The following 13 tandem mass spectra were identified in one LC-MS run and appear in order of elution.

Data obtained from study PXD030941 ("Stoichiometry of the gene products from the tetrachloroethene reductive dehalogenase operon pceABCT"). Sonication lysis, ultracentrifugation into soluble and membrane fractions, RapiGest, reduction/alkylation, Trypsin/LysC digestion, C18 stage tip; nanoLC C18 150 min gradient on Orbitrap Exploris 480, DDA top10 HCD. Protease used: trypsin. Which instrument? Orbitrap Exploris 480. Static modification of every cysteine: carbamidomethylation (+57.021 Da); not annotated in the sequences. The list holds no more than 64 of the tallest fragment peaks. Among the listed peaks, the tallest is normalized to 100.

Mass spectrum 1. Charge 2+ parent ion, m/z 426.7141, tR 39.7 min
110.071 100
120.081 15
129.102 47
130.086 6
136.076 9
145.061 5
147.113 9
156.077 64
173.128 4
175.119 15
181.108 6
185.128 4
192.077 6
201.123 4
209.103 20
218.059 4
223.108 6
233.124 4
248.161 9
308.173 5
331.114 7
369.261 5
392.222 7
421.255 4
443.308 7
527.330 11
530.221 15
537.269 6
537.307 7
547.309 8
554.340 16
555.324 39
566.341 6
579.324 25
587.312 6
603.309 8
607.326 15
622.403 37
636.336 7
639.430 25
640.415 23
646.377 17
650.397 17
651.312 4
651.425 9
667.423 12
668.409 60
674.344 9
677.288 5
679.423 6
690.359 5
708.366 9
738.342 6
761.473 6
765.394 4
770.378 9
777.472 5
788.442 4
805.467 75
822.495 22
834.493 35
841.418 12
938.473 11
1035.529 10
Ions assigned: 579.324 y5; 175.119 y1; 120.081 immonium F; 708.366 y6; 145.061 b2; 690.359 y6-18; 765.394 y7; 421.255 y3
ID: SGEGTFVR (prob. 90%)
PTMs: none; Molecular formula: C36H57N11O13; Theoretical neutral mass: 851.4137 Da; Error: -0.1 ppm; Intensity explained: 8%; Backbone bonds with an ion: 5 of 7; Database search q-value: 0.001; Order taken from the database: G4-T5, F6-V7

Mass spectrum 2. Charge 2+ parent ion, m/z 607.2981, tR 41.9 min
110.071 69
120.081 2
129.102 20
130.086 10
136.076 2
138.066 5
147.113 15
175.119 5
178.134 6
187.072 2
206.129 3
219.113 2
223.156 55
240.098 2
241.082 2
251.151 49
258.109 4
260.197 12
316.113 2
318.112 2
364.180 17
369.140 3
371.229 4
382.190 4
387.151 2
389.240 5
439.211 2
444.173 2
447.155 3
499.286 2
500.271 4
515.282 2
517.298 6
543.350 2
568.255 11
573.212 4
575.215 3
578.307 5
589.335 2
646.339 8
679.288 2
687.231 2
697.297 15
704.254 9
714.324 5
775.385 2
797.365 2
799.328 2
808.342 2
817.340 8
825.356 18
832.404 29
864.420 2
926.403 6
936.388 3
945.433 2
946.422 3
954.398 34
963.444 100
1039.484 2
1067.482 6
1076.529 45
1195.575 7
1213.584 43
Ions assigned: 963.444 y8; 110.071 immonium H; 223.156 a2; 251.151 b2; 1076.529 y9; 1213.584 parent; 954.398 b8; 832.404 y7; 129.102 y1-18; 825.356 b7; 364.180 b3-18; 147.113 y1; 697.297 b6; 260.197 y2; 568.255 b5; 130.086 y1-17; 646.339 y5; 517.298 y4; 926.403 a8; 1067.482 b9; 389.240 y3; 382.190 b3; 371.229 y3-18; 258.109 int EQ; 500.271 y4-17; 369.140 int EEQ-18; 936.388 b8-18; 946.422 y8-17; 447.155 int MGEE; 318.112 int MGE; 316.113 int GEE; 945.433 y8-18; 240.098 int EQ-18; 444.173 int GEEQ; 775.385 y6; 499.286 y4-18; 1039.484 a9; 187.072 int GE; 387.151 int EEQ; 679.288 b6-18; 439.211 b4; 797.365 a7
ID: HLMGEEQELK (prob. 99%)
PTMs: none; Molecular formula: C51H84N14O18S; Theoretical neutral mass: 1212.5809 Da; Error: +0.6 ppm; Intensity explained: 88%; Backbone bonds with an ion: 9 of 9; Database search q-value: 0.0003; Order taken from the database: none

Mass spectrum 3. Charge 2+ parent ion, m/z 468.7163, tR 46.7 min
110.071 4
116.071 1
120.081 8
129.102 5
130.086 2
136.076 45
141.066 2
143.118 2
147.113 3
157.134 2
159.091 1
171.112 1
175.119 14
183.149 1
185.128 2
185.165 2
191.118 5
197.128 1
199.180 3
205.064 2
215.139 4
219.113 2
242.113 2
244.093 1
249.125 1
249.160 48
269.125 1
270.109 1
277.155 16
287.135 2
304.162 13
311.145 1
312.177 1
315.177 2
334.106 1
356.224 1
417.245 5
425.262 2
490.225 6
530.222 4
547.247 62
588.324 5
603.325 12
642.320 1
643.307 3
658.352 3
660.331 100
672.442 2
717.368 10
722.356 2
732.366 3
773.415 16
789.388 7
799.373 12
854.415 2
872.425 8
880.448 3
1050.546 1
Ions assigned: 175.119 y1; 304.162 y2; 603.325 y4; 789.388 y6; 417.245 y3; 732.366 y5; 205.064 b2; 287.135 y2-17; 141.066 b2-64; 159.091 immonium W; 270.109 b3-64; 334.106 b3
ID: M(+15.99)GEWIER (prob. 90%)
PTMs: oxidation on M1; Molecular formula: C40H61N11O13S; Theoretical neutral mass: 935.4171 Da; Error: +1.0 ppm; Intensity explained: 13%; Backbone bonds with an ion: 6 of 6; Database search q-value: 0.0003; Order taken from the database: none

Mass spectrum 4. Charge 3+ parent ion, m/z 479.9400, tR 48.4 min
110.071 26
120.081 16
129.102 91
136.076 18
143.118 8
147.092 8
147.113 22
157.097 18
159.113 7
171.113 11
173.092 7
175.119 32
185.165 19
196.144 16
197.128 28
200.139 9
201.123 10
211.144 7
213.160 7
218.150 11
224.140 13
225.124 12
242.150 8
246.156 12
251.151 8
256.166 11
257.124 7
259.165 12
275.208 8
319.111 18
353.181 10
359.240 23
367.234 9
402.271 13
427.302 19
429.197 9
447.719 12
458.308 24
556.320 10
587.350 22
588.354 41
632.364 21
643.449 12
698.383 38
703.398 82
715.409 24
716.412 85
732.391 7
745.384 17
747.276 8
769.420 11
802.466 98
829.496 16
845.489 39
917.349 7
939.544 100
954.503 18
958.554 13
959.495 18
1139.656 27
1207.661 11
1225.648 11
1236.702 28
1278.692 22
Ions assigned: 129.102 y1-18; 110.071 immonium H; 147.113 y1; 185.165 a2; 954.503 y8; 1207.661 y11-18; 1225.648 y11; 732.391 b7-18; 213.160 b2
ID: IVASIHEVNQISK (prob. 90%)
PTMs: none; Molecular formula: C63H108N18O20; Theoretical neutral mass: 1436.7987 Da; Error: -0.4 ppm; Intensity explained: 15%; Backbone bonds with an ion: 3 of 12; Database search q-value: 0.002; Order taken from the database: I1-V2, A3-I5, H6-S12

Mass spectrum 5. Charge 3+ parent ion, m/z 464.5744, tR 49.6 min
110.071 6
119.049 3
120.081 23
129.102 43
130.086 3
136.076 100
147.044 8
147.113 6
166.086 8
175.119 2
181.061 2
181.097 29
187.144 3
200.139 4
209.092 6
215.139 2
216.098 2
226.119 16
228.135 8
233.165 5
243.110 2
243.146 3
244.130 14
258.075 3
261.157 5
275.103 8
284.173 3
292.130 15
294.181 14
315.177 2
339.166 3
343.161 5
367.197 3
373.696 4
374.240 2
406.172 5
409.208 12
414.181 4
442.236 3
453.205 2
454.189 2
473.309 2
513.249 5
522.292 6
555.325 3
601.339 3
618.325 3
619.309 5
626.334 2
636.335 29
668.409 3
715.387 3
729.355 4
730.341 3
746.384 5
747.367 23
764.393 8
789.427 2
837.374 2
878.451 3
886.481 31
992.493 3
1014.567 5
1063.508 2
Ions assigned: 136.076 immonium Y; 129.102 y1-18; 120.081 immonium F; 110.071 immonium H; 147.113 y1; 187.144 a2; 130.086 y1-17; 284.173 y2; 601.339 y5; 715.387 y6; 878.451 y7; 992.493 y8; 215.139 b2
ID: ITNANYNGFLHK (prob. 99%)
PTMs: none; Molecular formula: C63H94N18O18; Theoretical neutral mass: 1390.6993 Da; Error: +1.5 ppm; Intensity explained: 36%; Backbone bonds with an ion: 7 of 11; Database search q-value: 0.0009; Order taken from the database: I1-T2, N3-A4, G8-L10

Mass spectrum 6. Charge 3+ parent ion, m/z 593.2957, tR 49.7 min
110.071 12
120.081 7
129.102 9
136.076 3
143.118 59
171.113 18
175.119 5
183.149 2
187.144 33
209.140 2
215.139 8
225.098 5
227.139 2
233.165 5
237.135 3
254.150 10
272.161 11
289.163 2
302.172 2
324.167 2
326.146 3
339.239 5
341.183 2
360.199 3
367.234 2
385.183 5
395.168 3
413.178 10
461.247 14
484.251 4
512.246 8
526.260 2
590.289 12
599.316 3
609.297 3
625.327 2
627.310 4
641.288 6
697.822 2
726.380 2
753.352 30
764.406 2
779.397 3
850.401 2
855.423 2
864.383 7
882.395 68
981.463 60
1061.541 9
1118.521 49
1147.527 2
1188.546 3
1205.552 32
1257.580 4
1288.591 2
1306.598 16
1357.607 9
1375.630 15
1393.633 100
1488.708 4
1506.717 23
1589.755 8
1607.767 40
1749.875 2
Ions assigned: 1393.633 y12; 882.395 y7; 981.463 y8; 143.118 a2; 1118.521 y9; 1607.767 y14; 187.144 int IT-28; 1205.552 y10; 753.352 y6; 1506.717 y13; 171.113 b2; 1306.598 y11; 1375.630 y12-18; 461.247 y4; 590.289 y5; 110.071 immonium H; 272.161 b3; 254.150 b3-18; 413.178 int STSH; 215.139 int IT; 1589.755 y14-18; 864.383 y7-18; 175.119 y1; 225.098 int SH; 1488.708 y13-18; 326.146 int TSH; 237.135 int HV; 360.199 y3; 136.076 immonium Y; 779.397 b8-18; 302.172 int TIS; 1288.591 y11-18; 209.140 int HV-28; 367.234 b4-18; 324.167 int SHV; 289.163 y2
ID: GITISTSHVEYETANR (prob. 99%)
PTMs: none; Molecular formula: C75H120N22O28; Theoretical neutral mass: 1776.8642 Da; Error: +0.6 ppm; Intensity explained: 86%; Backbone bonds with an ion: 14 of 15; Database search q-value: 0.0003; Order taken from the database: G1-I2

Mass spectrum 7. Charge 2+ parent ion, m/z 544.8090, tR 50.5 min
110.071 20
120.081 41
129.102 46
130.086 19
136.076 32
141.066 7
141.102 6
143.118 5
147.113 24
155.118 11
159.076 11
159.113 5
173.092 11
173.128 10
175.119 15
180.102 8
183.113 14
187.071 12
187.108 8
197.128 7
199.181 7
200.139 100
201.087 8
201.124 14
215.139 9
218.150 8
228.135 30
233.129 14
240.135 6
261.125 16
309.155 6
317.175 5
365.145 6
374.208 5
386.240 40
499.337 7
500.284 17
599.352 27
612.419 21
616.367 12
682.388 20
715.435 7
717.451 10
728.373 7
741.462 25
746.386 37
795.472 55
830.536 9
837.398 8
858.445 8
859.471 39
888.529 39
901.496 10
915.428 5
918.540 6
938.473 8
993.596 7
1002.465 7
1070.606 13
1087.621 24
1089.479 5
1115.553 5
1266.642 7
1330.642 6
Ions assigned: 129.102 y1-18; 120.081 immonium F; 888.529 y7; 746.386 b6; 741.462 y6; 147.113 y1; 612.419 y5; 130.086 y1-17; 173.092 a2; 201.087 b2; 728.373 b6-18; 499.337 y4
ID: EAFELRPVK (prob. 99%)
PTMs: none; Molecular formula: C50H81N13O14; Theoretical neutral mass: 1087.6026 Da; Error: +0.8 ppm; Intensity explained: 28%; Backbone bonds with an ion: 6 of 8; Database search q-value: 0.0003; Order taken from the database: E1-A2, P7-V8

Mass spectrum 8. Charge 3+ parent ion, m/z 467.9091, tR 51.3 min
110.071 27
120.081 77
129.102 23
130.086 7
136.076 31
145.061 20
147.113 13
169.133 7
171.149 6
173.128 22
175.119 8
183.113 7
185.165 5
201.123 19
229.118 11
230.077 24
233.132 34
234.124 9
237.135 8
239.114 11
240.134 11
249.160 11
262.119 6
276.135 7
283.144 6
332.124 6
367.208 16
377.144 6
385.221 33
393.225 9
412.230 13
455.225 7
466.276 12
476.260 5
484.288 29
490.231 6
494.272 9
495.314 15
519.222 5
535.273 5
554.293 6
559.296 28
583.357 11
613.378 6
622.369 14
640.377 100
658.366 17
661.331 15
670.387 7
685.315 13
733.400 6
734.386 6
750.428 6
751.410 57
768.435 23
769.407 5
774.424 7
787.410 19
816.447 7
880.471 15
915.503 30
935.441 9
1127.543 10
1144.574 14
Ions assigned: 640.377 y6; 120.081 immonium F; 751.410 y7-17; 385.221 y3; 915.503 y8; 484.288 y4; 110.071 immonium H; 230.077 int DN; 129.102 y1-18; 768.435 y7; 173.128 int SL-28; 145.061 b2; 201.123 int SL; 367.208 y3-18; 1144.574 y10; 622.369 y6-18; 147.113 y1; 466.276 y4-18; 583.357 y5; 239.114 int HT; 229.118 int LD; 240.134 b3-18; 1127.543 y10-17; 234.124 int NF-28; 393.225 int GVVH; 237.135 int VH; 130.086 y1-17; 276.135 int FQ; 183.113 int SL-18; 377.144 int DNF; 750.428 y7-18; 262.119 int NF; 490.231 int LDNF
ID: GSLDNFQGVVHTK (prob. 99%)
PTMs: none; Molecular formula: C61H96N18O20; Theoretical neutral mass: 1400.7048 Da; Error: +0.5 ppm; Intensity explained: 67%; Backbone bonds with an ion: 9 of 12; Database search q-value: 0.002; Order taken from the database: G1-S2, D4-N5, H11-T12
Looks chimeric with: M(+15.99)LSGGGVEVFGHAK (3+, m/z 468.90): 412.230 y4; 519.222 b6; 559.296 y5; 658.366 y6; 787.410 y7

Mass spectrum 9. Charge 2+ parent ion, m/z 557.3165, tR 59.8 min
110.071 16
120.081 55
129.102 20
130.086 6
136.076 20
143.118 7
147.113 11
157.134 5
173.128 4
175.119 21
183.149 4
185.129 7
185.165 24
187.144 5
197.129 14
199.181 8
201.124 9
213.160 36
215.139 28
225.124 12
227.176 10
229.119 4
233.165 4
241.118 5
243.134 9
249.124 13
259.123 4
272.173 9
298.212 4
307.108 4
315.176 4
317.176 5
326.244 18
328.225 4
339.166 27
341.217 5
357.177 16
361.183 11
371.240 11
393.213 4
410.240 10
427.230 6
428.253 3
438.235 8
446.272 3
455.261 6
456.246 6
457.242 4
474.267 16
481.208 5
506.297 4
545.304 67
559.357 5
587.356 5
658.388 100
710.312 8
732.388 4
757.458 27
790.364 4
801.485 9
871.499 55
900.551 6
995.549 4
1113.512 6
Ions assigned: 658.388 y6; 545.304 y5; 871.499 y8; 213.160 int VI; 215.139 a2; 339.166 b3-18; 757.458 y7; 185.165 int VI-28; 175.119 y1; 357.177 b3; 474.267 y4; 225.124 b2-18; 361.183 y3; 243.134 b2; 438.235 b4-18; 185.129 int IA; 456.246 b4; 157.134 int IA-28; 298.212 int IAL; 457.242 y4-17; 428.253 a4
ID: ELNVIALGER (prob. 99%)
PTMs: none; Molecular formula: C48H84N14O16; Theoretical neutral mass: 1112.6190 Da; Error: -0.5 ppm; Intensity explained: 57%; Backbone bonds with an ion: 7 of 9; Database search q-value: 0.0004; Order taken from the database: E1-L2, G8-E9

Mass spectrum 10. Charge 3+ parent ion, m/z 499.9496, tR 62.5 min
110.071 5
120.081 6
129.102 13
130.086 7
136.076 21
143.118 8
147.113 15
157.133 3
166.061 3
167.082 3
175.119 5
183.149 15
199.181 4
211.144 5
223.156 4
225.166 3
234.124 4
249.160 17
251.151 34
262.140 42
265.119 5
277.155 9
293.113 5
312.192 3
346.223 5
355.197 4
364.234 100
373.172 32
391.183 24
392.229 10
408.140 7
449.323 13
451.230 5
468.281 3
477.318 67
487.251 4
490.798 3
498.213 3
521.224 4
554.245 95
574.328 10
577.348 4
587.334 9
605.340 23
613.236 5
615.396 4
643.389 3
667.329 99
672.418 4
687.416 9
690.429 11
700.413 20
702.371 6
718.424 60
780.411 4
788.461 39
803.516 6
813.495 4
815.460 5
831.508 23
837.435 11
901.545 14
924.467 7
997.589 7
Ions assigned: 364.234 b3; 667.329 y5; 554.245 y4; 477.318 b4; 718.424 b7; 262.140 y2; 251.151 b2; 373.172 y3-18; 391.183 y3; 831.508 b8; 136.076 immonium Y; 700.413 b7-18; 249.160 int LY-28; 183.149 int IP-28; 147.113 y1; 449.323 a4; 129.102 y1-18; 837.435 y7; 690.429 a7; 277.155 int LY; 408.140 int YED; 130.086 y1-17; 924.467 y8; 803.516 a8; 110.071 immonium H; 211.144 int IP; 265.119 int YE-28; 293.113 int YE; 346.223 b3-18; 780.411 y6; 813.495 b8-18; 223.156 a2; 521.224 int LYED; 355.197 int IPSG; 468.281 int PSGIL; 643.389 b6-18
ID: LHLIPSGILYEDK (prob. 99%)
PTMs: none; Molecular formula: C70H112N16O20; Theoretical neutral mass: 1496.8239 Da; Error: +2.1 ppm; Intensity explained: 79%; Backbone bonds with an ion: 11 of 12; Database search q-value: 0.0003; Order taken from the database: L1-H2

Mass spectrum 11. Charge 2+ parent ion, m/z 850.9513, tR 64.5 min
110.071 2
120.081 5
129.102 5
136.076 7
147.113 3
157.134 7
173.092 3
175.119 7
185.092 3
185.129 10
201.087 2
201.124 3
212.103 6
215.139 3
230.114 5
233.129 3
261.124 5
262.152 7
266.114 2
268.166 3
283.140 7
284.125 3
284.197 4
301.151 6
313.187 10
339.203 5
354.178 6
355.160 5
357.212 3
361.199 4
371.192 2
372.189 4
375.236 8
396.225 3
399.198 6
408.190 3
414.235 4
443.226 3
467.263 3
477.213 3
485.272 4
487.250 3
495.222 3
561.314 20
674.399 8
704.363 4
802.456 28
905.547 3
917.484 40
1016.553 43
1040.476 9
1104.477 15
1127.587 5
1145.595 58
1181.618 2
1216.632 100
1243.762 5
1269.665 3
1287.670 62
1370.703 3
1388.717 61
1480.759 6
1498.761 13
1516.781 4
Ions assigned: 1216.632 y10; 1287.670 y11; 1388.717 y12; 1145.595 y9; 1016.553 y8; 917.484 y7; 802.456 y6; 561.314 y4; 1498.761 y13-18; 185.129 b2; 313.187 b3; 674.399 y5; 375.236 y3; 283.140 int AQT-18; 262.152 y2; 175.119 y1; 157.134 a2; 212.103 int QT-18; 301.151 int AQT; 1127.587 y9-18; 230.114 int QT; 485.272 b5; 372.189 int AQTA; 1516.781 y13; 414.235 b4; 467.263 b5-18; 1370.703 y12-18; 173.092 int TA; 201.124 int LS; 396.225 b4-18; 1269.665 y11-18; 201.087 int AE; 371.192 int AAEV
ID: IAQTAAEVDQIWLSR (prob. 99%)
PTMs: none; Molecular formula: C75H121N21O24; Theoretical neutral mass: 1699.8893 Da; Error: -0.8 ppm; Intensity explained: 80%; Backbone bonds with an ion: 13 of 14; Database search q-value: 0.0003; Order taken from the database: I1-A2

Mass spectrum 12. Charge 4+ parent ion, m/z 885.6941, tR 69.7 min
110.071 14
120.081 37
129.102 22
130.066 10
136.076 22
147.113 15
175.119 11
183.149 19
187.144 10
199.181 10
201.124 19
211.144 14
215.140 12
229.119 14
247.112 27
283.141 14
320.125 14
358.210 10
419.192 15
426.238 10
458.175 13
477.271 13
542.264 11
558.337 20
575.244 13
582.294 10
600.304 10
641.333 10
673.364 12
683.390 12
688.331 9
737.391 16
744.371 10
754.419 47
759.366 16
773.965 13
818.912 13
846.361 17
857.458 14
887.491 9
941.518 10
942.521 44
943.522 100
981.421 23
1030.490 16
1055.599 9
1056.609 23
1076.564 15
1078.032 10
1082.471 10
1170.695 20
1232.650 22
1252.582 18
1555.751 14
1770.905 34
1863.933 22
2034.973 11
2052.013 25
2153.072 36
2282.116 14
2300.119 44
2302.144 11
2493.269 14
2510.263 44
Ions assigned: 2300.119 y20; 2510.263 y22; 120.081 immonium F; 2153.072 y19; 2052.013 y18; 1863.933 y16; 136.076 immonium Y; 129.102 y1-18; 846.361 b8; 1030.490 b10; 147.113 y1; 283.141 int PGQ; 110.071 immonium H; 2282.116 y20-18; 857.458 y7; 2493.269 y22-17; 818.912 y14(2+); 575.244 int PGQYE; 2034.973 y18-17; 744.371 y6; 358.210 int PIF; 688.331 int PGQYEI
ID: EAAPGQYEIAPIFTSTNIATDHNQIIMDTLHK (prob. 90%)
PTMs: none; Molecular formula: C156H243N41O51S; Theoretical neutral mass: 3538.7402 Da; Error: +2.0 ppm; Intensity explained: 37%; Backbone bonds with an ion: 10 of 31; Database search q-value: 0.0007; Order taken from the database: E1-E8, I9-A10, P11-I12, S15-T16, N17-I18, A19-I25, M27-H31

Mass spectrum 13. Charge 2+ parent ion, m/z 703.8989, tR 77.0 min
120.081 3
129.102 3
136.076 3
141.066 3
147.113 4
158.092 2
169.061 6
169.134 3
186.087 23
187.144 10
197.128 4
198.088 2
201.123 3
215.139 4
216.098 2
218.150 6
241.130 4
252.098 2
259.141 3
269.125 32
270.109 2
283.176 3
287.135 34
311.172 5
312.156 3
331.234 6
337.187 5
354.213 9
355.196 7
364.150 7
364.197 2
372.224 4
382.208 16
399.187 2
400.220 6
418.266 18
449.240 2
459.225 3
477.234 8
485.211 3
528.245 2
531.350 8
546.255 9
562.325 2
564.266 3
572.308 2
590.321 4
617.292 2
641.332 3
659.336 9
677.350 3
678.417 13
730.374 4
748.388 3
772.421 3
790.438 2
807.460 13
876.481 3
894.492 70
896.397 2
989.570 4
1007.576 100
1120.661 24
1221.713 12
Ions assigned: 1007.576 y9; 894.492 y8; 287.135 b3; 269.125 b3-18; 1120.661 y10; 186.087 b2; 418.266 y4; 382.208 b4-18; 678.417 y6; 807.460 y7; 1221.713 y11; 187.144 int TI-28; 477.234 int ISEF; 531.350 y5; 364.150 int SEF; 400.220 b4; 331.234 y3; 218.150 y2; 169.061 b2-17; 215.139 int TI; 372.224 a4; 989.570 y9-18; 147.113 y1; 197.128 int TI-18; 259.141 a3; 120.081 immonium F; 129.102 y1-18; 201.123 y2-17; 876.481 y8-18; 216.098 int NT; 790.438 y7-17; 198.088 int NT-18; 270.109 b3-17; 158.092 a2
ID: ANTIISEFLSLAK (prob. 99%)
PTMs: none; Molecular formula: C64H107N15O20; Theoretical neutral mass: 1405.7817 Da; Error: +1.1 ppm; Intensity explained: 81%; Backbone bonds with an ion: 11 of 12; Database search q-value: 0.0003; Order taken from the database: A1-N2